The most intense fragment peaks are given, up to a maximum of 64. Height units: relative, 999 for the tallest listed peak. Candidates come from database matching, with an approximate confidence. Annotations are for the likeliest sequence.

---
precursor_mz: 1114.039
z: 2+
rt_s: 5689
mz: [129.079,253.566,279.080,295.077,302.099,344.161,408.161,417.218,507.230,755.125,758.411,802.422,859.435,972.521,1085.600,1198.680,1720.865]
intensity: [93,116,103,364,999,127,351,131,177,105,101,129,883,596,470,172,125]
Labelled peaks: 417.218 y3, 802.422 y7, 859.435 y8, 972.521 y9, 1085.600 y10, 1198.680 y11, 1720.865 y15, 295.077 b2, 408.161 b3, 507.230 b4, 344.161 b3-CH4SO
Possible identities:
* M[Oxidation]M[Oxidation]IVDDEYIIIGSANINQR - confident, 99%
Mods: oxidation on M1 and oxidation on M2 | Molecular formula: C94H155N25O33S2 | Calculated monoisotopic mass: 2226.0661 Da | Matched intensity: 70% | Cleavages seen: 9 of 18 | Precursor neutral mass: 2226.063 Da

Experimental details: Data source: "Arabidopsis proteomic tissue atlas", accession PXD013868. The sample was sourced from Arabidopsis thaliana. The protease used was trypsin. Instrument used: Q Exactive HF. Fragmentation used: HCD.